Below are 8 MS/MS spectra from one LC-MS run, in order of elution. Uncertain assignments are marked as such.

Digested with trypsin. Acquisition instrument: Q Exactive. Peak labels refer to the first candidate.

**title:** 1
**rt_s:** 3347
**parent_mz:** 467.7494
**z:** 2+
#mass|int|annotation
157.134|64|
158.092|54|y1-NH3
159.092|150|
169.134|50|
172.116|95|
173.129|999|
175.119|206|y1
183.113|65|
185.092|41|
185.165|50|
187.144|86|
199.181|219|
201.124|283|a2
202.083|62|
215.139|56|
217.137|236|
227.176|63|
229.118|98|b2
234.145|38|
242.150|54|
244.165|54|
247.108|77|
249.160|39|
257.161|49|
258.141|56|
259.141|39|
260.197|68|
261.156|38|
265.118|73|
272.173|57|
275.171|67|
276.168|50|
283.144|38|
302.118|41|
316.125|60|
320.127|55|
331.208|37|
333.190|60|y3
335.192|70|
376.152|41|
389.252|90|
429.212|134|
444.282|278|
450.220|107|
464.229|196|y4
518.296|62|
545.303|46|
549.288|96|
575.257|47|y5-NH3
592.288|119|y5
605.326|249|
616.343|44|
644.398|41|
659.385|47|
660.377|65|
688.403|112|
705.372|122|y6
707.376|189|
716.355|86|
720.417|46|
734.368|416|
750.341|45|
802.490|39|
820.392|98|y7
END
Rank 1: LDLQMTGR as its M+1 isotope, 98%
Molecular formula: C38H68N12O13S
Bond coverage: 6 of 7

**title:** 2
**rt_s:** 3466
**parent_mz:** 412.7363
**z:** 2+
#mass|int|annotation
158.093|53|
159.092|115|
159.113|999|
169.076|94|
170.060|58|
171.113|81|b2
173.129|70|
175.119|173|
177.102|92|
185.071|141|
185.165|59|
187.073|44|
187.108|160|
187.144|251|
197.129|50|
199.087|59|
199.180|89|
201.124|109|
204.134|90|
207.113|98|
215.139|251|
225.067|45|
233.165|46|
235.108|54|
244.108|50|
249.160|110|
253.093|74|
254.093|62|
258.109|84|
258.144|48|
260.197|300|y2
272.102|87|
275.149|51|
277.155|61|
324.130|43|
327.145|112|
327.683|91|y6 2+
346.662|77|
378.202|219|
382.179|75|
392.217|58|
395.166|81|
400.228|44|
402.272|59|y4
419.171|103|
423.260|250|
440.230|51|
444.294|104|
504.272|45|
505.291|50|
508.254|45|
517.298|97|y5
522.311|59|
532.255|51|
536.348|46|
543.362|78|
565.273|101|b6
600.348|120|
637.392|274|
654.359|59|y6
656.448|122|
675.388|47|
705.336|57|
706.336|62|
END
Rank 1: GLHDAAIK, 55%

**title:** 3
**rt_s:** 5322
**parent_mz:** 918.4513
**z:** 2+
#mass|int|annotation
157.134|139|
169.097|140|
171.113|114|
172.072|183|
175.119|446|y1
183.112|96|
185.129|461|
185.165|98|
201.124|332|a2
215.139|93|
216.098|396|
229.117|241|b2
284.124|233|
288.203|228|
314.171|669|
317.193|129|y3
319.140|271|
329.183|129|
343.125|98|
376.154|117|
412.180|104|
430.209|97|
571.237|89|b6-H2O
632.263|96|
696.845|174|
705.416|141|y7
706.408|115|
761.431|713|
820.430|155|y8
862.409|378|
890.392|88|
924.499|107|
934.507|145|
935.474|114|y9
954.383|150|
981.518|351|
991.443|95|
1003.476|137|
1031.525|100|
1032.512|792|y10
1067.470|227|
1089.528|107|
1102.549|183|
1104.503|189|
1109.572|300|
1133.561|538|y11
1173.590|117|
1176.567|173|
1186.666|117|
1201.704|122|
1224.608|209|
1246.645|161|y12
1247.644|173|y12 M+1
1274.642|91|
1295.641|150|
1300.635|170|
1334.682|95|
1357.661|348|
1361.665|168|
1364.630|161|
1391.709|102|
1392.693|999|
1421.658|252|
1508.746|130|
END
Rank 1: VETDGSLTPDDAVAFAAR as its M+1 isotope, 99%
Molecular formula: C78H123N21O30
Bond coverage: 9 of 17
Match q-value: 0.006

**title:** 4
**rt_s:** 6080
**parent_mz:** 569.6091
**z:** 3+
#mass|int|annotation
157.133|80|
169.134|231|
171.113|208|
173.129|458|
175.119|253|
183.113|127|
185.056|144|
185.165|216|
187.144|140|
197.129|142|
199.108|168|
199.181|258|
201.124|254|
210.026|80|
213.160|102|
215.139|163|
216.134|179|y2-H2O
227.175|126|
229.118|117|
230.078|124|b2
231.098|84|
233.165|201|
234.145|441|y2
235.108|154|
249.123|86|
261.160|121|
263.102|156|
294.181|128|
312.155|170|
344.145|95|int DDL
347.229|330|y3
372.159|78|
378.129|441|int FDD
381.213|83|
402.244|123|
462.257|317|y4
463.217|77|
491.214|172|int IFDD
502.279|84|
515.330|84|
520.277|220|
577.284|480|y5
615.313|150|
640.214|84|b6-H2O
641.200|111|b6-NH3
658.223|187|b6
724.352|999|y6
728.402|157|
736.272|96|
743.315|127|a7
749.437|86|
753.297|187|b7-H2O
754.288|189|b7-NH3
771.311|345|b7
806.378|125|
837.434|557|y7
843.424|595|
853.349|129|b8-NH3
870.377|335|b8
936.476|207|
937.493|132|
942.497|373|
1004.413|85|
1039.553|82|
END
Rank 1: DNGM[+31.9898]HALVIFDDLSK, 85%
Molecular formula: C73H115N19O26S
Bond coverage: 9 of 14
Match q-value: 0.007

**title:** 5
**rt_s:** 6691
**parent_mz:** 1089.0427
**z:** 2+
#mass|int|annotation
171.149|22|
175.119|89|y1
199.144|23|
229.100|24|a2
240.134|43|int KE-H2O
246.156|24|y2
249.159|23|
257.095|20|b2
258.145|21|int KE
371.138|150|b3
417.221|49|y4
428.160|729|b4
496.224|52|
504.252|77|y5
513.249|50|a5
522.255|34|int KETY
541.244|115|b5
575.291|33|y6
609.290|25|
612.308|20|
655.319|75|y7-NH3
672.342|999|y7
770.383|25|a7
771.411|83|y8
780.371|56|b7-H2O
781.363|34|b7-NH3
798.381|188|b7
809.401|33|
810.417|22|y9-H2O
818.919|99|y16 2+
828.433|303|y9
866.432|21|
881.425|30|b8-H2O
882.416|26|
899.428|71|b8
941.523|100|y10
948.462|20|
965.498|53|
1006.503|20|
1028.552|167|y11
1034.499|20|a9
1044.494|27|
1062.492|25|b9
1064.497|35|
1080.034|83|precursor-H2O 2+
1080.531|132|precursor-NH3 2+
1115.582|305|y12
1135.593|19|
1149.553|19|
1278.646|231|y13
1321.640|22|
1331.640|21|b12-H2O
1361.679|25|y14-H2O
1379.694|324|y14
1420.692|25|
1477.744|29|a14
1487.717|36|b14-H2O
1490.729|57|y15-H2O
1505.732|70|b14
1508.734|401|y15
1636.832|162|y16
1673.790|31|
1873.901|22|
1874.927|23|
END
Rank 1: C[+39.9949]LNGLKETYSSLGVPASGNAR, 75%

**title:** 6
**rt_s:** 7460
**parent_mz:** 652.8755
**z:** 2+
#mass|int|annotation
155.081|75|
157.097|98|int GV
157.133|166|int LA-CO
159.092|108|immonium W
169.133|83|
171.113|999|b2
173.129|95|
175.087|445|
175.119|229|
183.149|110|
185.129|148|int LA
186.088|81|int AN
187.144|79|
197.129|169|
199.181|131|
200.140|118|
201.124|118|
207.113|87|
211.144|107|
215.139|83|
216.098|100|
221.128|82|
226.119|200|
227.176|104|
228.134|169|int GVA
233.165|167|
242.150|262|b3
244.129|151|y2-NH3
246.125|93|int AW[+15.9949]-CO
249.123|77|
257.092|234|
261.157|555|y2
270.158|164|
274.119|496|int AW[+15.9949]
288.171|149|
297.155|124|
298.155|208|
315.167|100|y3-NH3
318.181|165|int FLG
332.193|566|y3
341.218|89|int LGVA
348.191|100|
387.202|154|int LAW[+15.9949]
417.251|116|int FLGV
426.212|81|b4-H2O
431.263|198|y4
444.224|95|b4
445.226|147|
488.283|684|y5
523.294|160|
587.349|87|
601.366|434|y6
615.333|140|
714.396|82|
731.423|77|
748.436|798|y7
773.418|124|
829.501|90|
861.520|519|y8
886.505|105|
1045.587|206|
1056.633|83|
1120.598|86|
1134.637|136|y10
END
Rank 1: GLAW[+15.9949]LFLGVANK, 90%
Molecular formula: C63H97N15O15
Bond coverage: 9 of 11
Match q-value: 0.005

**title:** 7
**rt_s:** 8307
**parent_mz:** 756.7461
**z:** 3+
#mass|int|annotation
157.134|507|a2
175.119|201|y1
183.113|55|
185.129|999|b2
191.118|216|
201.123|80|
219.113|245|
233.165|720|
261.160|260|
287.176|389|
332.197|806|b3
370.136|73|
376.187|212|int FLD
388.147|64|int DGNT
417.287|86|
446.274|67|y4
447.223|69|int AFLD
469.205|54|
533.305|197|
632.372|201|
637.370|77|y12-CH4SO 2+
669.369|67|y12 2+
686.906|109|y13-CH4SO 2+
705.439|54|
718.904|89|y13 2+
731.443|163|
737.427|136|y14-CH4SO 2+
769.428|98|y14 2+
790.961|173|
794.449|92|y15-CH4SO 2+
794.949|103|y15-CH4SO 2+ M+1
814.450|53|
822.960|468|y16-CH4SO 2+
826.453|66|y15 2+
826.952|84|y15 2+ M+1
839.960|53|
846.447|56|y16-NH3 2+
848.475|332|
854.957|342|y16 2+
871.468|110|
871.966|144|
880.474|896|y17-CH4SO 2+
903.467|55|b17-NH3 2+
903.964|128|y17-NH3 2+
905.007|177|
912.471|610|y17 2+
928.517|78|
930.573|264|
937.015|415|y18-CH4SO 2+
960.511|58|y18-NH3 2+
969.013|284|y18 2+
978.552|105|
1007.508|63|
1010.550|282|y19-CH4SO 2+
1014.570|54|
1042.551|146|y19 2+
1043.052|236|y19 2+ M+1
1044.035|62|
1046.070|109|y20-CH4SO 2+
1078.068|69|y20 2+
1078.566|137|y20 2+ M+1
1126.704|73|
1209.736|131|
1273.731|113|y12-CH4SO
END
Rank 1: IAFLDGNTVM[+15.9949]M[+31.9898]LGKVIATVAR, 90%
Molecular formula: C99H170N26O30S2
Bond coverage: 11 of 20
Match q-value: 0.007

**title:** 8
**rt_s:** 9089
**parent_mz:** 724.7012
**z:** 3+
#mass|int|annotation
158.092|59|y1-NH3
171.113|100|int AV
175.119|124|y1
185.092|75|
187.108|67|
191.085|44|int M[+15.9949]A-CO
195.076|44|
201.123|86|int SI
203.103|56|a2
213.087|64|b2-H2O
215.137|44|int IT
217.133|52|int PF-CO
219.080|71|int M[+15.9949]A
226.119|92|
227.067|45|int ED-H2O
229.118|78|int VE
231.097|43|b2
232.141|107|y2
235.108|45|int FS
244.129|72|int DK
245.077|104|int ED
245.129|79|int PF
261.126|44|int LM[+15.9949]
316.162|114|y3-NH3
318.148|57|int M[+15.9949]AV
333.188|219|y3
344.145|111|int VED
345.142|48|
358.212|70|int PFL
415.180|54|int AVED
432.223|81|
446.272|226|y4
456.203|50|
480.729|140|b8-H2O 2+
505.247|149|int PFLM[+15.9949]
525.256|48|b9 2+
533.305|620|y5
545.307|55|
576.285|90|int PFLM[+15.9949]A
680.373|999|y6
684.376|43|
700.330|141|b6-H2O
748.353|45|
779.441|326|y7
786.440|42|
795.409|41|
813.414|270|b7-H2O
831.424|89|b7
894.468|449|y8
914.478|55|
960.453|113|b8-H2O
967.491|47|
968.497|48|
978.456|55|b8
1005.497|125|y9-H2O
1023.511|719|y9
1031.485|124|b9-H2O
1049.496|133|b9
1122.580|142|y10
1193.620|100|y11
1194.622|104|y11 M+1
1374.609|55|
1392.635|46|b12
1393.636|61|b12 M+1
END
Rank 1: ETDKPFLM[+15.9949]AVEDVFSITGR as its M+1 isotope, 99%
Molecular formula: C96H151N23O32S
Bond coverage: 13 of 18
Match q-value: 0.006